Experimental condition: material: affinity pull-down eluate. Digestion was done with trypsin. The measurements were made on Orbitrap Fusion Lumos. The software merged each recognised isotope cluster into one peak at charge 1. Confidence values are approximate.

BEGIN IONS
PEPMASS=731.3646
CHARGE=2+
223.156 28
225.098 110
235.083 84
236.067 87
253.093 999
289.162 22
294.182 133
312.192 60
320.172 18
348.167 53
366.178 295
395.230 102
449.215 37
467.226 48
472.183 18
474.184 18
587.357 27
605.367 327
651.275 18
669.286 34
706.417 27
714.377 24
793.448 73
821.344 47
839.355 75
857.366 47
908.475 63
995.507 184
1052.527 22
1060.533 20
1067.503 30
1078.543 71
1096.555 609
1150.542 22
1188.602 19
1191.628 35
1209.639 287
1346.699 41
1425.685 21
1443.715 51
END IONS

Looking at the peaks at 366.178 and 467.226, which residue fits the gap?
The step is 101.048; threonine (T) has residue mass 101.048 and matches it.

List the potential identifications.
DHITSDSTPLTFK 99%

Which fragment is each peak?
mz,ion
253.093,b2
1096.555,y10
605.367,y5
366.178,b3
1209.639,y11
995.507,y9
294.182,y2
225.098,a2
395.230,y3
235.083,b2-H2O
839.355,b8-H2O
793.448,y7
1078.543,y10-H2O
908.475,y8
312.192,TPL internal
348.167,b3-H2O
467.226,b4
857.366,b8
1346.699,y12
449.215,b4-H2O
1191.628,y11-H2O
669.286,b6
1067.503,b10
587.357,y5-H2O
706.417,y6
1150.542,b11-H2O
651.275,b6-H2O

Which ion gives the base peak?
Identity of m/z 253.093: b2 - the first 2 residues (DH), charge 1+.